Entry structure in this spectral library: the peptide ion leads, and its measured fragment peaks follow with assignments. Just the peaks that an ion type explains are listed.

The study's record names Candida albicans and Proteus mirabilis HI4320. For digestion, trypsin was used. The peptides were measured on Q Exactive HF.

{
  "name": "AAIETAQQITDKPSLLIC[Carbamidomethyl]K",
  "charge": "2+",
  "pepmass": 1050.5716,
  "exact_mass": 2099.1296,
  "mass": [129.102, 130.086, 143.082, 147.113, 200.103, 243.134, 244.129, 256.165, 257.124, 274.122, 280.163, 284.123, 289.133, 290.116, 298.176, 301.151, 302.133, 307.143, 326.170, 328.161, 344.179, 357.213, 385.207, 411.260, 420.227, 429.209, 441.243, 458.260, 468.247, 486.257, 533.312, 539.281, 557.292, 646.392, 685.348, 812.468, 813.404, 830.479, 926.490, 958.574, 1073.604, 1174.644, 1287.735, 1398.763, 1415.780, 1526.809, 1543.840, 1614.859],
  "y": [0.208, 0.070, 0.077, 0.132, 0.101, 0.259, 0.109, 0.366, 0.149, 0.100, 0.083, 0.123, 0.147, 0.104, 0.155, 0.090, 0.069, 1.000, 0.117, 0.110, 0.111, 0.119, 0.168, 0.292, 0.322, 0.122, 0.083, 0.070, 0.198, 0.187, 0.195, 0.243, 0.161, 0.083, 0.139, 0.070, 0.159, 0.652, 0.077, 0.334, 0.109, 0.347, 0.190, 0.102, 0.102, 0.078, 0.070, 0.078],
  "ann": ["y1-H2O", "y1-NH3", "b2", "y1", "AQ internal", "IE internal", "DK internal", "b3", "QQ internal", "IC[Carbamidomethyl] internal", "PSL-H2O internal", "ETA-H2O internal", "y2-H2O", "y2-NH3", "PSL internal", "TAQ internal", "ETA internal", "y2", "IET-H2O internal", "AQQ internal", "IET internal", "a4", "b4", "PSLL internal", "y3", "TAQQ internal", "AQQI internal", "a5", "b5-H2O", "b5", "y4", "b6-H2O", "b6", "y5", "b7", "y7-H2O", "b8", "y7", "b9", "y8", "y9", "y10", "y11", "y12-NH3", "y12", "y13-NH3", "y13", "y14"]
}
Posterior probability: 0.99

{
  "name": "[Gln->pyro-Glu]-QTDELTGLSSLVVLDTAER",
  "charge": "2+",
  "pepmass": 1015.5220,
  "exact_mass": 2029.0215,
  "mass": [175.118, 195.076, 197.127, 215.138, 245.076, 328.113, 429.160, 439.145, 457.155, 476.248, 570.239, 591.271, 653.278, 671.283, 704.362, 710.301, 711.290, 728.317, 803.420, 841.406, 902.488, 1189.632, 1359.731, 1460.778],
  "y": [0.559, 0.217, 0.220, 0.161, 0.917, 0.245, 0.278, 0.209, 1.000, 0.929, 0.350, 0.330, 0.280, 0.220, 0.333, 0.654, 0.159, 0.157, 0.513, 0.196, 0.376, 0.587, 0.302, 0.260],
  "ann": ["y1", "b2-H2O", "LT-H2O internal", "LT internal", "DE internal", "b3", "a4", "b4-H2O", "b4", "y4", "b5", "y5", "b6-H2O", "b6", "y6", "b7-H2O", "b7-NH3", "b7", "y7", "b8", "y8", "y11", "y13", "y14"]
}
Posterior probability: 0.99

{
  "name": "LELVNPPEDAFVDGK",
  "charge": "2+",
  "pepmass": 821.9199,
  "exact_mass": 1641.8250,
  "mass": [120.081, 129.102, 130.086, 147.113, 185.165, 186.123, 204.134, 213.159, 214.118, 215.139, 227.103, 243.134, 319.161, 324.154, 327.201, 342.130, 342.201, 356.217, 413.164, 418.229, 510.220, 560.233, 565.299, 636.332, 657.290, 751.355, 880.398, 977.456, 1056.495, 1074.509, 1188.542],
  "y": [0.066, 0.074, 0.045, 0.035, 0.147, 0.028, 0.127, 0.074, 0.068, 0.298, 0.026, 1.000, 0.092, 0.049, 0.060, 0.071, 0.030, 0.325, 0.040, 0.049, 0.084, 0.051, 0.074, 0.090, 0.099, 0.050, 0.032, 0.123, 0.043, 0.376, 0.062],
  "ann": ["imm. F", "y1-H2O", "y1-NH3", "y1", "LV-CO internal", "y2-H2O", "y2", "LV internal", "VN internal", "a2", "PE internal", "b2", "y3", "PPE internal", "LVN internal", "PED internal", "ELV internal", "b3", "PEDA internal", "y4", "PPEDA internal", "PEDAF internal", "y5", "y6", "PPEDAF internal", "y7", "y8", "y9", "y10-H2O", "y10", "y11"]
}
Posterior probability: 0.99

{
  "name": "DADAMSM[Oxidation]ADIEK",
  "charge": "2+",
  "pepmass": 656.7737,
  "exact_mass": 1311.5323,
  "mass": [129.102, 130.086, 147.112, 159.076, 187.071, 258.142, 276.157, 302.097, 355.123, 389.239, 504.258, 809.372, 947.453],
  "y": [0.937, 0.657, 0.856, 1.000, 0.742, 0.296, 0.195, 0.613, 0.168, 0.180, 0.144, 0.256, 0.210],
  "ann": ["y1-H2O", "y1-NH3", "y1", "a2", "b2", "y2-H2O", "y2", "b3", "b4-H2O", "y3", "y4", "y7", "y9-CH4SO"]
}
Posterior probability: 0.90
Next best: DADAM[Oxidation]SMADIEK - 0.10

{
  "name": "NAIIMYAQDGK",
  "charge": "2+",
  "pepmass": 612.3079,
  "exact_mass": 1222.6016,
  "mass": [129.102, 130.086, 136.076, 147.113, 157.134, 158.093, 185.129, 186.087, 199.180, 204.135, 217.138, 227.175, 245.132, 267.117, 282.144, 295.109, 299.172, 319.161, 429.206, 430.196, 447.222, 478.196, 518.257, 681.321, 812.353],
  "y": [0.692, 0.343, 0.690, 0.423, 0.209, 1.000, 0.180, 0.736, 0.287, 0.254, 0.131, 0.144, 0.144, 0.192, 0.104, 0.099, 0.624, 0.226, 0.124, 0.154, 0.101, 0.138, 0.315, 0.264, 0.292],
  "ann": ["y1-H2O", "y1-NH3", "imm. Y", "y1", "AI-CO internal", "a2", "AI internal", "b2", "II-CO internal", "y2", "IM-CO internal", "II internal", "IM internal", "MY-CO internal", "b3-NH3", "MY internal", "b3", "y3", "y4-H2O", "y4-NH3", "y4", "YAQD internal", "y5", "y6", "y7"]
}
Posterior probability: 0.99

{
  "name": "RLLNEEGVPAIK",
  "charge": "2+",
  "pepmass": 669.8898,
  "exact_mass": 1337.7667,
  "mass": [129.102, 130.086, 147.113, 260.196, 282.181, 331.233, 428.286, 755.406, 812.425, 883.498, 911.491, 1051.589, 1079.587],
  "y": [1.000, 0.585, 0.651, 0.218, 0.115, 0.054, 0.361, 0.074, 0.354, 0.566, 0.441, 0.198, 0.280],
  "ann": ["y1-H2O", "y1-NH3", "y1", "y2", "PAI internal", "y3", "y4", "b6", "b7", "a8", "b8", "y10-H2O", "b10"]
}
Posterior probability: 0.99